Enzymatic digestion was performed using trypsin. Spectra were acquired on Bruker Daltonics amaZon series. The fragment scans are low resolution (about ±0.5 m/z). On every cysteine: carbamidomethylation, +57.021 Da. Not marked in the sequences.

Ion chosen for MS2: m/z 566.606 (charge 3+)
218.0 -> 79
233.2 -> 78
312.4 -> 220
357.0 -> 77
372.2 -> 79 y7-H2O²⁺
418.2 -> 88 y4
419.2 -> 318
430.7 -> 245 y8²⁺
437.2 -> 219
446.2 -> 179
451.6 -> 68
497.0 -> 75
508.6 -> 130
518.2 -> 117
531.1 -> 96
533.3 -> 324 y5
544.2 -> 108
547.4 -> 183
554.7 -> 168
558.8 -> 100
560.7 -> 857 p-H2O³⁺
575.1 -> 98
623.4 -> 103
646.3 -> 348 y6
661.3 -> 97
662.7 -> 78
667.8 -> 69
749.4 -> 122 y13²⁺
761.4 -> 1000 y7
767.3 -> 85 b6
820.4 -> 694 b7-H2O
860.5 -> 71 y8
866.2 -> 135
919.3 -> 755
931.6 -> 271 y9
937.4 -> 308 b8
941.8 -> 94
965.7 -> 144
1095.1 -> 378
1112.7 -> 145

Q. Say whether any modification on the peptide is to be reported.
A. No, nothing to report.

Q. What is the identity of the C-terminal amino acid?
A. K, lysine.

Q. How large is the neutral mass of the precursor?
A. The m/z less the proton mass (1.00728), all multiplied by 3, is 1696.796 Da.

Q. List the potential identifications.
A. EACKYDAVDLDAEAK [very high, 99%]